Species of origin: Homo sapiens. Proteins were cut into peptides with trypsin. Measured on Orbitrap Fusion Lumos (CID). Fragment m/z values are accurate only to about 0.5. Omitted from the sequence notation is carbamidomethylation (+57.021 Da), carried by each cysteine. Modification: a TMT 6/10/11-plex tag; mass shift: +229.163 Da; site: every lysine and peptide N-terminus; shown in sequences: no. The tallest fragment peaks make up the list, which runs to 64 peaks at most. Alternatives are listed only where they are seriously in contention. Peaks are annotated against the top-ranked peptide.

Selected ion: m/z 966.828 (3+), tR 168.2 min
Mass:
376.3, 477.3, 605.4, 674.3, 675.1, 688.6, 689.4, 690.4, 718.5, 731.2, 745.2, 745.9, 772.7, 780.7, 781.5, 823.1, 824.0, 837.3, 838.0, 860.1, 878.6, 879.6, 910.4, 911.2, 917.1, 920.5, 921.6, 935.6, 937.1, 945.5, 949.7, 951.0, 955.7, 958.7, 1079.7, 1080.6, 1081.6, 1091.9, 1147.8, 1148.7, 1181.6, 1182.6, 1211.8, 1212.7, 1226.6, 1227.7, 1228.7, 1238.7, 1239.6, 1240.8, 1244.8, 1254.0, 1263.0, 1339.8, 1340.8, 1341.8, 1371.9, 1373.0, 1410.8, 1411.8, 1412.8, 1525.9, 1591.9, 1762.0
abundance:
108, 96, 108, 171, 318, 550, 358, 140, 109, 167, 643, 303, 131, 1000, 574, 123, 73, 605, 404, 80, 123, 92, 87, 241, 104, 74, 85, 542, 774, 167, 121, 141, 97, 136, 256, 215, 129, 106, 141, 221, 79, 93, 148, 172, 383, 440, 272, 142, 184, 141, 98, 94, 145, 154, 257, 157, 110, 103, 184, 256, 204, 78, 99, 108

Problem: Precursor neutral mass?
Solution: Computed: 2897.462 Da. Method: (m/z − 1.00728) × 3.

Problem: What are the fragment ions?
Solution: y_1 (376.3); y_2 (477.3); y_3 (605.4); b_11^2+ (688.6); y_4 (718.5); b_12^2+ (745.2); b_13^2+ (780.7); b_14^2+ (837.3); y_5 (878.6); b_15^2+ (910.4); b_6 (920.5); b_16-H2O^2+ (958.7); y_7 (1079.7); y_7 isotope (1080.6); b_19^2+ (1147.8); b_9 (1181.6); b_20^2+ (1211.8); y_8 (1226.6); b_10 (1238.7); y_9 (1339.8); y_10 (1410.8)

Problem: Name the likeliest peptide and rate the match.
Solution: {"DLCSTNGGFGHLAIFNSCLQTK": "confident"}

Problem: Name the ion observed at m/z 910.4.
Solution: The peak at m/z 910.4 is b_15^2+: the first 15 residues (DLCSTNGGFGHLAIF), charge 2+.

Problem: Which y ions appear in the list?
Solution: y1, y2, y3, y4, y5, y7, y8, y9 and y10.

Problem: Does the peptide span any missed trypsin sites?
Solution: No site was missed.